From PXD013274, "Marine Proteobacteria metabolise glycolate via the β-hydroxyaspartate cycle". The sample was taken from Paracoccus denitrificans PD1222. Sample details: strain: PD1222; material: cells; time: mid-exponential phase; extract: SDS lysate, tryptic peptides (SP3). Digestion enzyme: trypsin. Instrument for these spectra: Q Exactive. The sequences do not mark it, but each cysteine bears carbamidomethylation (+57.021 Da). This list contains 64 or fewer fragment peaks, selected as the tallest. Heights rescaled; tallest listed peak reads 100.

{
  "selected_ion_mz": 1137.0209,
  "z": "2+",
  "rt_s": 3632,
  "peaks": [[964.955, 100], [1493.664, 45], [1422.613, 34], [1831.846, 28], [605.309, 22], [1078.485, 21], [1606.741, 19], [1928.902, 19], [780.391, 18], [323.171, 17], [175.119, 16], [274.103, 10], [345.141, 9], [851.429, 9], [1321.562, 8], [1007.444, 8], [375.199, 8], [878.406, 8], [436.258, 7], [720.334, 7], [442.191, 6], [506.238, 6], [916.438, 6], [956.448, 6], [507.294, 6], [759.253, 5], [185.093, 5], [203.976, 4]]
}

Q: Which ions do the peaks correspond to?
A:
mz,ion
175.12,y1 +R
375.20,y3 +AE
506.24,y4 +M
605.31,y5 +V
720.33,y6 +D
878.41,y8 +SA
1007.44,y9 +E
1078.49,y10 +A
1321.56,y12 +NE
1422.61,y13 +T
1493.66,y14 +A
1606.74,y15 +L
1831.85,y17 +PQ
916.44,y17^2+
1928.90,y18 +P
964.96,y18^2+
274.10,b3 +SGE
345.14,b4 +A
442.19,b5 +P
780.39,b8 +PQL
851.43,b9 +A
956.45,y18-NH3^2+
323.17,int PPQ
436.26,int PPQL
507.29,int PPQLA

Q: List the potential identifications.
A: SGEAPPQLATNEAESADVMAER (secure, 99%)

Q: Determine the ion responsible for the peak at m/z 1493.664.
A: m/z 1493.664 is y14: the last 14 residues (ATNEAESADVMAER), charge 1+.

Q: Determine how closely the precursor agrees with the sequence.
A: The theoretical m/z is 1137.0212, which gives an error of -0.2 ppm.

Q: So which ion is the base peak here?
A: Peak at m/z 964.955, assigned y18^2+: the last 18 residues (PPQLATNEAESADVMAER), charge 2+.

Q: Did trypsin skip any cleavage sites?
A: None present.